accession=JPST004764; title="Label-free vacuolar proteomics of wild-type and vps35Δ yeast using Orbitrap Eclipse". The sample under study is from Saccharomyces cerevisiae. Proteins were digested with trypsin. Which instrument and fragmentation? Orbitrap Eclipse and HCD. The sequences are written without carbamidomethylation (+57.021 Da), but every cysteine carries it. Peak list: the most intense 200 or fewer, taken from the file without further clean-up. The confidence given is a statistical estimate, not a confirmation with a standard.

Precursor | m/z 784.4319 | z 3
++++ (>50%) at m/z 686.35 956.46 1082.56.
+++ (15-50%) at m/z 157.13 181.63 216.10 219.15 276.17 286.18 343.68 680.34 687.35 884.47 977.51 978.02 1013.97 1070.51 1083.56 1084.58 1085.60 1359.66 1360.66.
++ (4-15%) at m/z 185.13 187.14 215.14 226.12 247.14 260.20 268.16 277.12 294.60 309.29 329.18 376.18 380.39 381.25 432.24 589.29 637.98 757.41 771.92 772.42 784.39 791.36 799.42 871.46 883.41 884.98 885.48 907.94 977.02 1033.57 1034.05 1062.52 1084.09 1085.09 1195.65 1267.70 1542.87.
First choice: AITLNAPQPHLLPWLPPTDTR
P(correct): 99%
Modified residues: none; Precursor mass error: -2.5 ppm; Intensity explained: 52%; Bond coverage: 11 of 20; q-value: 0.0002; Taxon: Saccharomyces cerevisiae; Residues whose order the peaks leave open: A1-I2, N5-A6, P7-Q8, P9-L11, P13-W14, P17-D19, T20-R21
What each peak is:
m/z 157.13: a2
m/z 185.13: b2
m/z 268.16: b3-H2O
m/z 276.17: y2
m/z 286.18: b3
m/z 329.18: internal TLN
m/z 343.68: y6^2+
m/z 381.25: b4-H2O
m/z 589.29: y5
m/z 686.35: y6
m/z 687.35: y6 13C
m/z 771.92: y13^2+
m/z 772.42: y13^2+ 13C
m/z 799.42: y7
m/z 884.47: y15^2+
m/z 884.98: y15^2+ 13C
m/z 885.48: y15^2+ 13C2
m/z 977.02: y17^2+
m/z 977.51: y17^2+ 13C
m/z 978.02: y17^2+ 13C2
m/z 1033.57: y18^2+
m/z 1082.56: y9
m/z 1083.56: y9 13C
m/z 1084.09: y19^2+
m/z 1084.58: y9 13C2
m/z 1195.65: y10